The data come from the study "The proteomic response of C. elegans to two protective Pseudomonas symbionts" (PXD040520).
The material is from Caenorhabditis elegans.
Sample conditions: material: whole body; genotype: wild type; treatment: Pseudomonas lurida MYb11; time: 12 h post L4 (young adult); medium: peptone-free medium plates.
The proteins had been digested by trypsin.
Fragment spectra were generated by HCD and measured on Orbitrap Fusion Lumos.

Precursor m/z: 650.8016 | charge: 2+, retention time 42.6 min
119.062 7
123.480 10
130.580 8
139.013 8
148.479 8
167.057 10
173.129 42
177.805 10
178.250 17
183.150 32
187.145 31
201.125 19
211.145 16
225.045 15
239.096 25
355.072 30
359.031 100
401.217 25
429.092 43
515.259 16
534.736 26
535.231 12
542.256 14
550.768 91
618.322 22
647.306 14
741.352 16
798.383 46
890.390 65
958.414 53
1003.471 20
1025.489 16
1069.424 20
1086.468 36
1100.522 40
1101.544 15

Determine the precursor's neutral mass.
1299.589 Da, calculated as (m/z − 1.00728) × 2.

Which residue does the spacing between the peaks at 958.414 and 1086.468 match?
The interval measures 128.054 and matches glutamine (Q), residue mass 128.059.

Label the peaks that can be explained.
401.217 = y3 +PER, 515.259 = y4 +N, 741.352 = y6 +PE, 798.383 = y7 +G, 958.414 = y8 +C[Carbamidomethyl], 1086.468 = y9 +Q, 1069.424 = y9-17, 534.736 = y9-18^2+, 535.231 = y9-17^2+, 187.145 = a2

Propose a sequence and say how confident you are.
TLQC[Carbamidomethyl]GPENPER
Est. probability: 99%
Other candidates: n/a
Apparently also in the isolation window: TVPLNEDEQQK [z=2] - 201.125 = b2, 647.306 = y5, 890.390 = y7, 1003.471 = y8, 1100.522 = y9